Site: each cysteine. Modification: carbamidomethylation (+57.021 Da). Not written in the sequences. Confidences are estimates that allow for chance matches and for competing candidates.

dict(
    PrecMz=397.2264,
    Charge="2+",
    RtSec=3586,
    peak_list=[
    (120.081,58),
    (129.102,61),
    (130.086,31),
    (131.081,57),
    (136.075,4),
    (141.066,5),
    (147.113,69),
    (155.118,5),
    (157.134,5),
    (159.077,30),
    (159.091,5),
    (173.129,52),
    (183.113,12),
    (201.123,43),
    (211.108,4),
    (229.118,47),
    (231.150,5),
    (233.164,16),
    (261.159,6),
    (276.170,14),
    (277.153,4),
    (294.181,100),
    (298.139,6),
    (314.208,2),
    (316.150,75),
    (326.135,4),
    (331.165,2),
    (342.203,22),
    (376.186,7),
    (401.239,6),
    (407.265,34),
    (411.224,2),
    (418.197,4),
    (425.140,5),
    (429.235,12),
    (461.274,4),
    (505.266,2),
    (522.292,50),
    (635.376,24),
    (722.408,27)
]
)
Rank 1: ASLDLFK - confident
Mods: none
Formula: C37H60N8O11
Theoretical neutral mass: 792.4382 Da
Intensity explained: 94%
Cleavages seen: 6 of 6
Taxon: Treponema denticola
Measured neutral mass: 792.438 Da
Residues the ladder does not order: none
Annotation: 147.113 -> y1+; 294.181 -> y2+; 407.265 -> y3+; 522.292 -> y4+; 635.376 -> y5+; 722.408 -> y6+; 159.077 -> b2+; 129.102 -> y1-H2O+; 130.086 -> y1-NH3+; 276.170 -> y2-H2O+; 277.153 -> y2-NH3+; 505.266 -> y4-NH3+; 141.066 -> b2-H2O+; 131.081 -> a2+; 173.129 -> int. SL-CO; 183.113 -> int. SL-H2O; 201.123 -> int. SL; 229.118 -> int. LD; 233.164 -> int. LF-CO; 261.159 -> int. LF; 298.139 -> int. SLD-H2O; 316.150 -> int. SLD; 342.203 -> int. LDL; 376.186 -> int. DLF; 429.235 -> int. SLDL; 120.081 -> imm(F)

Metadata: Sampled organism(s): Treponema denticola ATCC 35405. Conditions of this sample: strain: ATCC 35405. Digestion protease: trypsin. Spectra were acquired on Q Exactive.